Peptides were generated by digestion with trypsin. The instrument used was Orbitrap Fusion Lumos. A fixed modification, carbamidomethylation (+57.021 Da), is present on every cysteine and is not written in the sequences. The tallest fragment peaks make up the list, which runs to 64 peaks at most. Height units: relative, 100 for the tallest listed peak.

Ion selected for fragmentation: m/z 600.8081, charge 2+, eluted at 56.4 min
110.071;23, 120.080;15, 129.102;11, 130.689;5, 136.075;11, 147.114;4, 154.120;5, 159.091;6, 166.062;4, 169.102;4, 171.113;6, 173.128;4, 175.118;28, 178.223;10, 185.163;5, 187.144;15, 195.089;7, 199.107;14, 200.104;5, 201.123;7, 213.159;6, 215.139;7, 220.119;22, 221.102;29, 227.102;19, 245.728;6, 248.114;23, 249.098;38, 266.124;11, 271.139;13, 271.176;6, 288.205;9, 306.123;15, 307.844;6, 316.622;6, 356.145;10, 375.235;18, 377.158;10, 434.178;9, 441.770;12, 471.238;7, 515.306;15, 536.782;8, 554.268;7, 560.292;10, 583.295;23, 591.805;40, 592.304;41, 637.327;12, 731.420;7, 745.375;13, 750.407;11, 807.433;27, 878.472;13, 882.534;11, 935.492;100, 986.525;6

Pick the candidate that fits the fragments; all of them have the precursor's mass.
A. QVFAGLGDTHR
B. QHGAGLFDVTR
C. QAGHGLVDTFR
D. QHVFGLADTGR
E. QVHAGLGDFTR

B
b and y ions matched to peaks: 2 for A, 9 for B, 6 for C, 4 for D and 2 for E.

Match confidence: confident
Fragment assignments: 175.118 = y1; 375.235 = y3; 637.327 = y5; 750.407 = y6; 807.433 = y7; 878.472 = y8; 935.492 = y9; 536.782 = y10²⁺; 266.124 = b2; 248.114 = b2-H2O; 249.098 = b2-NH3; 377.158 = b4-NH3; 434.178 = b5-NH3; 591.805 = p-H2O²⁺; 171.113 = int GL; 173.128 = int VT-CO; 195.089 = int HG; 201.123 = int VT; 110.071 = immonium H; 120.080 = immonium F; 592.304 = p-H2O²⁺ M+1